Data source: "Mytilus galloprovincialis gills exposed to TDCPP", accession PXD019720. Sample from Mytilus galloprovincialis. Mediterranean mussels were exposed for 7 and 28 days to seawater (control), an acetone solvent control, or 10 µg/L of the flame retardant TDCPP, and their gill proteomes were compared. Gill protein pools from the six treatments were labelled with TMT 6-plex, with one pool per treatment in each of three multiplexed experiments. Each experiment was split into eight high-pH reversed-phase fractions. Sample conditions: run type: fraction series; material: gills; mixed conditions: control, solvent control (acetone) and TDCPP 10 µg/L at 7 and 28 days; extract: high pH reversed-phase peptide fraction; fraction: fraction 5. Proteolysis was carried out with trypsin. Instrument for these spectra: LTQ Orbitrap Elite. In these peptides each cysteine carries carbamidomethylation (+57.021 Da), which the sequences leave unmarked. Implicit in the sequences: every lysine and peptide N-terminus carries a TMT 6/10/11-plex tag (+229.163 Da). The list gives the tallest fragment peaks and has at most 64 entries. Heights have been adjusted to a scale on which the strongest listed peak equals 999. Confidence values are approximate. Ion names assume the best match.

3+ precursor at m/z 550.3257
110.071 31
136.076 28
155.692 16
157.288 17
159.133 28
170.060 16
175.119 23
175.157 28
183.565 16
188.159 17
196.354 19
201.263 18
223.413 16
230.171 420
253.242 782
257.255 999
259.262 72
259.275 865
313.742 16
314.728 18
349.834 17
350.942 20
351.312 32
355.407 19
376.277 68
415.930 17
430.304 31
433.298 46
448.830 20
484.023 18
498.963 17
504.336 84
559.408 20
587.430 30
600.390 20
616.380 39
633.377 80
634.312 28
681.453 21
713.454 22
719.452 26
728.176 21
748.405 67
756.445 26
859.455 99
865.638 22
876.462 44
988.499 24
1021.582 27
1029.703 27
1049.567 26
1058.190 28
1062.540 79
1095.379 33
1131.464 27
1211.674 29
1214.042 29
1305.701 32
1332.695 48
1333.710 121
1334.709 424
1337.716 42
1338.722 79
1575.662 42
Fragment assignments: y1 (376.277) | y2 (433.298) | y3 (504.336) | y4 (633.377) | y5 (748.405) | y6 (876.462) | y7 (1062.540) | b1 (587.430) | whole tag (230.171)
Rank 1: KWQDEAGK 90%
Modified residues: only the fixed ones
Precursor mass error: -0.0 ppm
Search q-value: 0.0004
Protein's organism: Mytilus galloprovincialis
Precursor neutral mass: 1647.955 Da